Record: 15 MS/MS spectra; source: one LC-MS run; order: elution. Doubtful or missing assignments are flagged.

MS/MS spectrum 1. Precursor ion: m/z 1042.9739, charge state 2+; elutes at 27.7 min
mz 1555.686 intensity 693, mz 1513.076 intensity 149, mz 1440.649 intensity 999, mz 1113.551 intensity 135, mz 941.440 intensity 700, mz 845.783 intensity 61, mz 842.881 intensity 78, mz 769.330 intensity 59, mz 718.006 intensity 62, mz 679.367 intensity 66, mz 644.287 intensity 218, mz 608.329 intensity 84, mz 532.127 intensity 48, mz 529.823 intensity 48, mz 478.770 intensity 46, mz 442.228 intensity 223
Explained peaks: 608.329 = y6, 679.367 = y7, 1113.551 = y11, 1440.649 = y14, 1555.686 = y15, 941.440 = y18²⁺, 644.287 = b6
Match: SDPTKDPDDFDTAATATTSK picked at isotope +1
Confidence: strong, 90%
Mods: none
Bond coverage: 6 of 19
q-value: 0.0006
Order not shown by the fragments: S1-D2, P3-K5, P7-D9, F10-A13, T15-K20

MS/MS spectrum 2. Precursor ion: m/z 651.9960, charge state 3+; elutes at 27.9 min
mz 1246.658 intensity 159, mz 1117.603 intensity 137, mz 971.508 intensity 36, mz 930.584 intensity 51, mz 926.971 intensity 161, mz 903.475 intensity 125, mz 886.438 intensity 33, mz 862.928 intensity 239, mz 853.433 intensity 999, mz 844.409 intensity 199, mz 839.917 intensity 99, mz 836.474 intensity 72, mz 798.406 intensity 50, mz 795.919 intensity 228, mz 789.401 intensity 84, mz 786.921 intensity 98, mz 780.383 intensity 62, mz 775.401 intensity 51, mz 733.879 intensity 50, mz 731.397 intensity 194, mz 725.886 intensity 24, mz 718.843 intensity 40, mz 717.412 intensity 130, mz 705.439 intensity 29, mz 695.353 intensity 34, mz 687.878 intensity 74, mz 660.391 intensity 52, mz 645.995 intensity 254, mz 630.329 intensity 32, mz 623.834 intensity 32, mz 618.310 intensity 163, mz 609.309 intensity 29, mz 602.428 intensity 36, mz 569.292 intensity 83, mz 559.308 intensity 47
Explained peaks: 903.475 = y7, 1117.603 = y9, 559.308 = y9²⁺, 1246.658 = y10, 623.834 = y10²⁺, 687.878 = y11²⁺, 731.397 = y12²⁺, 795.919 = y13²⁺, 853.433 = y14²⁺, 569.292 = y14³⁺, 926.971 = y15²⁺, 618.310 = y15³⁺, 718.843 = b12²⁺, 775.401 = b13²⁺, 839.917 = b14²⁺, 886.438 = y7-NH3, 786.921 = y13-H2O²⁺, 844.409 = y14-H2O²⁺, 645.995 = precursor-H2O³⁺
Match: TFDESKETINKE(me)IEEK
Confidence: weak, 45%
Lower-ranked matches: TFDESKETINK(me)EIEEK - very weak, 25%; TFDESKETINKEIE(me)EK - very weak, 10%
The doubt is over which residue is modified.

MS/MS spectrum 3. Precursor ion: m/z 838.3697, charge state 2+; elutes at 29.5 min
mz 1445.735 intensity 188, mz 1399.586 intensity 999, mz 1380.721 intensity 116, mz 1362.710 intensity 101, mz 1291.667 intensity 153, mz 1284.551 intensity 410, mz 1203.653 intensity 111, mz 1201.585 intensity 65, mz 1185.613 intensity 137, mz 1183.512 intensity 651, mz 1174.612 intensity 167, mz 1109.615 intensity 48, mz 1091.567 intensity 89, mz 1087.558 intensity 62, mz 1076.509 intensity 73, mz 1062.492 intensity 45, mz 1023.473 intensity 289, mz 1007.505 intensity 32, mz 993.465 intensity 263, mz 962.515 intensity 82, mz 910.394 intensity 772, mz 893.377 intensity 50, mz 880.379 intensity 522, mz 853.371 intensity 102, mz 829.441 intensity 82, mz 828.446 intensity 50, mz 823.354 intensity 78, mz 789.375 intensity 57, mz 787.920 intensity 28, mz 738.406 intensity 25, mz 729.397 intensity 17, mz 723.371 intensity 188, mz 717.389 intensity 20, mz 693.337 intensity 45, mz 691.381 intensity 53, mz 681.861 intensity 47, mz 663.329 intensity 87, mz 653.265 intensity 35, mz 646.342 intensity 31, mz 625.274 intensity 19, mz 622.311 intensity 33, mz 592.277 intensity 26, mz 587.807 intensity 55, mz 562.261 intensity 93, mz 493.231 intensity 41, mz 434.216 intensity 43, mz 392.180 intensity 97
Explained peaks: 434.216 = y3, 663.329 = y5, 823.354 = y6, 910.394 = y7, 1023.473 = y8, 1183.512 = y9, 1284.551 = y10, 1399.586 = y11, 392.180 = b3, 493.231 = b4, 653.265 = b5, 853.371 = b7, 893.377 = y7-NH3
Match: IYDTC(cam)ISC(cam)TQC(cam)VR
Confidence: moderate, 75%

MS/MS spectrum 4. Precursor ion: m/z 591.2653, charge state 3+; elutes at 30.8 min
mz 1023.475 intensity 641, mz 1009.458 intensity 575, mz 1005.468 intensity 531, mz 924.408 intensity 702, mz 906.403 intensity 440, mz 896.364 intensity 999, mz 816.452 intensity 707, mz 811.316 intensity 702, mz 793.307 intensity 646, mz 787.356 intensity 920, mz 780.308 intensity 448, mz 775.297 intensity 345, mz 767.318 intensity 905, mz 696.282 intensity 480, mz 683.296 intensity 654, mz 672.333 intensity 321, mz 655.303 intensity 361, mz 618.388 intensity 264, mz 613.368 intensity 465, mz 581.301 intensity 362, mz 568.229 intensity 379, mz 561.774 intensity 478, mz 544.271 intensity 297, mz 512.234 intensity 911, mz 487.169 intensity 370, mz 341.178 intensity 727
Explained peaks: 568.229 = y5, 696.282 = y6, 811.316 = y7, 924.408 = y8, 1023.475 = y9, 512.234 = y9²⁺, 561.774 = y10²⁺, 341.178 = y3-NH3, 793.307 = y7-H2O, 906.403 = y8-H2O, 1005.468 = y9-H2O
Match: YDDNAAVVIDQEGNPK plus an aluminium ion in place of three protons (+23.958 Da), site not determined
Confidence: weak, 40%

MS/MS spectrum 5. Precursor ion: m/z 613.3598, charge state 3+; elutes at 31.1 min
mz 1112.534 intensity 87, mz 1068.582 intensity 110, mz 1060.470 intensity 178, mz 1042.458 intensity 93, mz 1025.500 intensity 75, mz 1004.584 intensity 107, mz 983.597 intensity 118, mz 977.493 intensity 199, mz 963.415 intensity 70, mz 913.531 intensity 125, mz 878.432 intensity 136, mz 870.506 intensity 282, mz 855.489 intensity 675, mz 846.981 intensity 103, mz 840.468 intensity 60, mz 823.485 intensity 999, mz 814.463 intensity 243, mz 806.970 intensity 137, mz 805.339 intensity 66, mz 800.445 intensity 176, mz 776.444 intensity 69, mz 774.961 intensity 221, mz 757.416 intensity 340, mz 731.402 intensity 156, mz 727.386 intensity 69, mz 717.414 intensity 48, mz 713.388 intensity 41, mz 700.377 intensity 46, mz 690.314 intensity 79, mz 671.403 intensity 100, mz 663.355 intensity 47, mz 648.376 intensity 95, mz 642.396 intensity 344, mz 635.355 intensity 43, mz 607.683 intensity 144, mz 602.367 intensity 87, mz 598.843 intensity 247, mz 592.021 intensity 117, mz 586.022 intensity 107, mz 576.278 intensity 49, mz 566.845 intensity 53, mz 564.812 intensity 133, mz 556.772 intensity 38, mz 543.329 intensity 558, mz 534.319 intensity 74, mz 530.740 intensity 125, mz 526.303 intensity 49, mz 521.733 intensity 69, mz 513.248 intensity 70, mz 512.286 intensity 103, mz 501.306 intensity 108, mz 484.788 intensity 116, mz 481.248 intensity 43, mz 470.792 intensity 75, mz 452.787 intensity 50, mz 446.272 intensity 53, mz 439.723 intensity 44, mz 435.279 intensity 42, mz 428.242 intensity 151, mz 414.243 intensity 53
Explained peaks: 446.272 = y4, 543.329 = y5, 642.396 = y6, 757.416 = y7, 870.506 = y8, 983.597 = y9, 806.970 = y14²⁺, 855.489 = b7, 428.242 = b7²⁺, 484.788 = b8²⁺, 598.843 = b10²⁺, 648.376 = b11²⁺, 526.303 = y5-NH3, 846.981 = y15-NH3²⁺, 823.485 = b15-H2O²⁺, 607.683 = precursor-NH3³⁺, 727.386 = int PAMK(cam)EI
Match: KPAMK(cam)EIIIDVPLASR
Confidence: very weak, 15%
Lower-ranked matches: K(cam)PAMKEIIIDVPLASR - very weak, 15%; KPAM(cam)KEIIIDVPLASR - very weak, 5%
The doubt is over which residue is modified.

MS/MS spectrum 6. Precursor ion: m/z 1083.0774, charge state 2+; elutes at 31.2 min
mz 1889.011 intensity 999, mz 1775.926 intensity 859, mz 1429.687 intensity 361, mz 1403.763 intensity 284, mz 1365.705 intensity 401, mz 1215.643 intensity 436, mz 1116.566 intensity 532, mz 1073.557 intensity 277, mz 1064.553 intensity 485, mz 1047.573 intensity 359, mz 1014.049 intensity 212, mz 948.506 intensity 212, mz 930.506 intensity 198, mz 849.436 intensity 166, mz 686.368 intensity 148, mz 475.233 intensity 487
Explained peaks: 930.506 = y9, 1116.566 = y11, 1215.643 = y12, 1775.926 = y17, 1889.011 = y18, 686.368 = b6, 849.436 = b7, 948.506 = b8, 1047.573 = b9, 1073.557 = precursor-NH3²⁺
Match: HHIIGQYVVGEGLVQNTGNK picked at isotope +2
Confidence: strong, 90%
Mods: none
Bond coverage: 7 of 19
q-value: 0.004
Order not shown by the fragments: I4-Q6, G10-E11, G12-K20

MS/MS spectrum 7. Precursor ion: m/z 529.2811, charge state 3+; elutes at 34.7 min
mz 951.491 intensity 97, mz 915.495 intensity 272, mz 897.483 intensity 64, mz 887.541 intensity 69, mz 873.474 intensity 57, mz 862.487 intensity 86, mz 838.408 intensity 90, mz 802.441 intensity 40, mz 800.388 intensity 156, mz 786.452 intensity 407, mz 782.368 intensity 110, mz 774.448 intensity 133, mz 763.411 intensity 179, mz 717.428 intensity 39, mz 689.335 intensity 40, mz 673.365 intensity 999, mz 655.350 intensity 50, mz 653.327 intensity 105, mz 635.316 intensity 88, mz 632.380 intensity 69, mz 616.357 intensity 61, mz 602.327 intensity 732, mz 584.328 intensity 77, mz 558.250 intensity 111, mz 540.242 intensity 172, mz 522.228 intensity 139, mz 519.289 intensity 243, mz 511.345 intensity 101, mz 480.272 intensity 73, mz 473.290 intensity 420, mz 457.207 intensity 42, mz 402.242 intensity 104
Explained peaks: 402.242 = y3, 473.290 = y4, 602.327 = y5, 673.365 = y6, 786.452 = y7, 915.495 = y8, 457.207 = b4, 558.250 = b5, 800.388 = b7, 584.328 = y5-H2O, 655.350 = y6-H2O, 897.483 = y8-H2O, 540.242 = b5-H2O, 653.327 = b6-H2O, 782.368 = b7-H2O
Match: EAQQTLEIAEANLR
Confidence: very strong, 99%
Mods: none
Bond coverage: 8 of 13
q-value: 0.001
Order not shown by the fragments: E1-Q4, N12-R14

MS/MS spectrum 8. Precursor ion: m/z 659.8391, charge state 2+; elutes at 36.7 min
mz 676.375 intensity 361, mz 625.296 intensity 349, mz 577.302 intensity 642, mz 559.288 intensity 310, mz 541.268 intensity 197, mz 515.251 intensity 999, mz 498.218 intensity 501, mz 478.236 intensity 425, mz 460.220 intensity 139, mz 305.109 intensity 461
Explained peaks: 305.109 = y3, 515.251 = y5, 478.236 = b4, 577.302 = b5, 676.375 = b6, 498.218 = y5-NH3, 625.296 = y6-H2O, 460.220 = b4-H2O, 559.288 = b5-H2O
Match: TTFQVVQPINGD
Confidence: strong, 90%
Mods: none
Bond coverage: 5 of 11
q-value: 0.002
Order not shown by the fragments: T1-Q4, P8-I9, N10-D12

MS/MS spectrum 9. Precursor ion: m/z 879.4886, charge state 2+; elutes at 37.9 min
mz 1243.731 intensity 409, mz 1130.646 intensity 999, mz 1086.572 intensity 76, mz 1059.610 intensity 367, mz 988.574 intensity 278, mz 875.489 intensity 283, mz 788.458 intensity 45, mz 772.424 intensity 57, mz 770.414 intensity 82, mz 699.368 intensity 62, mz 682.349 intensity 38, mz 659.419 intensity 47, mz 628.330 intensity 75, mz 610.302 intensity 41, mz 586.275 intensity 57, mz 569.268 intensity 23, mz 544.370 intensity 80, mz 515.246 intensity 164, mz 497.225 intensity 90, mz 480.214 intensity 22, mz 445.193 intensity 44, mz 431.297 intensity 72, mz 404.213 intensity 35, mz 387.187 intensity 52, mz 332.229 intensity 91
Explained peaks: 332.229 = y2, 431.297 = y3, 659.419 = y5, 788.458 = y6, 875.489 = y7, 988.574 = y8, 1059.610 = y9, 1130.646 = y10, 1243.731 = y11, 387.187 = b4, 515.246 = b5, 628.330 = b6, 699.368 = b7, 770.414 = b8, 682.349 = b7-NH3, 445.193 = int LSED
Match: ALDSQIAALSEDIVK(cam)K
Confidence: moderate, 65%
Lower-ranked matches: ALDSQIAALSEDIVKK(cam) - very weak, 5%
The doubt is over which residue is modified.

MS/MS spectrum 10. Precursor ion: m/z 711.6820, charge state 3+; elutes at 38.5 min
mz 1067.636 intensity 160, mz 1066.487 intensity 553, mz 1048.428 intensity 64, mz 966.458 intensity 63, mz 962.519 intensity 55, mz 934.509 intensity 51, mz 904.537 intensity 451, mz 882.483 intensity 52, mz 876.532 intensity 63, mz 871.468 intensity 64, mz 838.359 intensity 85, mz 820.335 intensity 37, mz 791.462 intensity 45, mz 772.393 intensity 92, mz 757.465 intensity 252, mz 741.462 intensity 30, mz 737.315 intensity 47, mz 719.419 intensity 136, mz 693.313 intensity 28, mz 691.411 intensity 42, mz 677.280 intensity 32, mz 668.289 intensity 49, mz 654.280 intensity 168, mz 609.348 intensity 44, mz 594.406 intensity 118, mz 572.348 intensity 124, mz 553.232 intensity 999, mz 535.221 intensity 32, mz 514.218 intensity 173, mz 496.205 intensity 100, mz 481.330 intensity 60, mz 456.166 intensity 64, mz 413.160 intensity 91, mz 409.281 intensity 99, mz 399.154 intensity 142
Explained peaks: 399.154 = y3, 553.232 = y5, 654.280 = y6, 594.406 = b6, 757.465 = b7, 904.537 = b8, 535.221 = y5-H2O, 1048.428 = y10-H2O, 609.348 = b11-H2O²⁺, 409.281 = int PVVL, 514.218 = int PADET, 572.348 = int PVVLY, 719.419 = int PVVLYF
Match: GKPVVLYFYPADETPGC(triox)TK
Confidence: very weak, 25%

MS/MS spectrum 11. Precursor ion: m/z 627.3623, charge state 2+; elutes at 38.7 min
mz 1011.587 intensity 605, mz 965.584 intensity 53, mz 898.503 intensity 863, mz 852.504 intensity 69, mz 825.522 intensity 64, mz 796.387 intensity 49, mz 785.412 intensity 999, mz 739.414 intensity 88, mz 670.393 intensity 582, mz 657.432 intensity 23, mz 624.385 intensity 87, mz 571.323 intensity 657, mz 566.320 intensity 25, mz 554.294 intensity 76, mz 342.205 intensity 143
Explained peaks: 571.323 = y5, 670.393 = y6, 785.412 = y7, 898.503 = y8, 1011.587 = y9, 554.294 = y5-NH3, 566.320 = b5-H2O, 342.205 = int IID
Match: EIIIDVPLAS(fo)R
Confidence: strong, 85%
Mods: formylation on S10
Bond coverage: 5 of 10
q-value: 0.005
Order not shown by the fragments: E1-I2, P7-R11

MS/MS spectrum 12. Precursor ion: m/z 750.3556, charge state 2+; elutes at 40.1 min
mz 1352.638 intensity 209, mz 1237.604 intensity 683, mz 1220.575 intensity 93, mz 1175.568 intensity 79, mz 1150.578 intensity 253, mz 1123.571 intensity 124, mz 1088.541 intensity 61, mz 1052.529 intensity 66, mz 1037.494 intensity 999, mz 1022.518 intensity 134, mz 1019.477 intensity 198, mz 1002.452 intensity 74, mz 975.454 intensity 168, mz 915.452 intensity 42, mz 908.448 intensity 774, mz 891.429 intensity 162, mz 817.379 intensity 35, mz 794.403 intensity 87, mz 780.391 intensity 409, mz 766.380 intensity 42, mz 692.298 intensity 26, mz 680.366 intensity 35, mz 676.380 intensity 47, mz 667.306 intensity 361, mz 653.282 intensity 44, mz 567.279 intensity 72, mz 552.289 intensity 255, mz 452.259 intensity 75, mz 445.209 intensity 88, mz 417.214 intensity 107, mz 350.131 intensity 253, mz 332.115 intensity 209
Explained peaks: 667.306 = y5, 780.391 = y6, 908.448 = y7, 1037.494 = y8, 1150.578 = y9, 1237.604 = y10, 1352.638 = y11, 891.429 = y7-NH3, 1019.477 = y8-H2O, 567.279 = y9-NH3²⁺, 1220.575 = y10-NH3, 445.209 = b4-H2O
Match: FDSLEQLDE(me)FSR
Confidence: moderate, 75%
Lower-ranked matches: FDSLEQLDEFSR(me) - very weak, 10%
The doubt is over which residue is modified.

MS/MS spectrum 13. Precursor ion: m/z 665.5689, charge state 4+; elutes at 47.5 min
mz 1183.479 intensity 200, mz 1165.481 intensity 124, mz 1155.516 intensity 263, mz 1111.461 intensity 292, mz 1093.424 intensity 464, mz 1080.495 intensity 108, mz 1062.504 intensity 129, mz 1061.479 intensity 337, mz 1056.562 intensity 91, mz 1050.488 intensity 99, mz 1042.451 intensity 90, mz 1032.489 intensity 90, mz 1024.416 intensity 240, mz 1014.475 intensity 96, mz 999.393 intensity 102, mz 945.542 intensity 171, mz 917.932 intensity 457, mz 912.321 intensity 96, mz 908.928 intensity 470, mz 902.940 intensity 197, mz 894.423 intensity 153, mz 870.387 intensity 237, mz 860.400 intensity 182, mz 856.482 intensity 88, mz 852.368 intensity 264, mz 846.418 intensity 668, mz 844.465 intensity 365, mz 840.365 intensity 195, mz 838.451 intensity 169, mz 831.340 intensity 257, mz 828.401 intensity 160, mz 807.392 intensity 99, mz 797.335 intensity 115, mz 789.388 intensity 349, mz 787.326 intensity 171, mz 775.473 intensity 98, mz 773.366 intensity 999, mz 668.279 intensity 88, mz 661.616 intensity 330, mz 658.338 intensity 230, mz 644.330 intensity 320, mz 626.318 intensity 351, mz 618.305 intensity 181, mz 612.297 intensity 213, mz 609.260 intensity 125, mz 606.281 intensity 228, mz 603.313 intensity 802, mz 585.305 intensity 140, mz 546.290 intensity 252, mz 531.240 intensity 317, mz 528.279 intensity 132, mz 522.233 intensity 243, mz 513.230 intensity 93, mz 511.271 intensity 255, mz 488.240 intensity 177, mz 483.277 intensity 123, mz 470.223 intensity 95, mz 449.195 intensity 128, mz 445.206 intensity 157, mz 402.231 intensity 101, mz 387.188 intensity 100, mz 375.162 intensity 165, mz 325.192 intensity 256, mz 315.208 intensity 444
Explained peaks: 315.208 = y3, 402.231 = y4, 546.290 = y6, 603.313 = y7, 789.388 = y8, 846.418 = y9, 1056.562 = y11, 668.279 = b7, 831.340 = b8, 1042.451 = b11, 1155.516 = b12, 528.279 = y6-H2O, 585.305 = y7-H2O, 828.401 = y9-H2O, 1024.416 = b11-H2O, 511.271 = int PGGLW, 658.338 = int PGGLWF
Match: LTGTDVGYPGGLWFDPLGWGSGSPAK and an aluminium ion in place of three protons (+23.958 Da), position not fixed by the fragments
Confidence: weak, 40%

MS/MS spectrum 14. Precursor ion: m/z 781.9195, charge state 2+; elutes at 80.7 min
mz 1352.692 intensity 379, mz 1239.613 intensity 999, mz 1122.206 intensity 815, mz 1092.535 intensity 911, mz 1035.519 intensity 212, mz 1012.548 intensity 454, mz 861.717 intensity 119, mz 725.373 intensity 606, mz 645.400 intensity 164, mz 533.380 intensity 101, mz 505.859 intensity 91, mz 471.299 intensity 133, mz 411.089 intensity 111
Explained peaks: nothing assigned
Match: no reliable match

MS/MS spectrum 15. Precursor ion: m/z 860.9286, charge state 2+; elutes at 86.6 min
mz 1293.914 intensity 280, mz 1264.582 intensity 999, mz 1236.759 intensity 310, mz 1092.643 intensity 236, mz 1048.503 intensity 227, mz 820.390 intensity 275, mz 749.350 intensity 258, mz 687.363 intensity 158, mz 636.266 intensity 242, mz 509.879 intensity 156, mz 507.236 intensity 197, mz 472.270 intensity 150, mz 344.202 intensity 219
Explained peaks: 636.266 = y5, 749.350 = y6, 820.390 = y7, 1048.503 = y9, 1264.582 = y11, 344.202 = b3
Match: VPFISEDIALE(me)C(cam)EGK
Confidence: very weak, 20%
Lower-ranked matches: VPFISEDIALEC(cam)E(me)GK - very weak, 20%
The doubt is over which residue is modified.

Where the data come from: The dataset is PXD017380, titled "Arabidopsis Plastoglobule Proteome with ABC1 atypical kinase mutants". Derived from Arabidopsis thaliana. Recorded for this sample: strain: Col-0; time: 2.5 weeks growth; medium: soil, 16 hour photoperiod. Digestion protease: trypsin. Instrument | Q Exactive.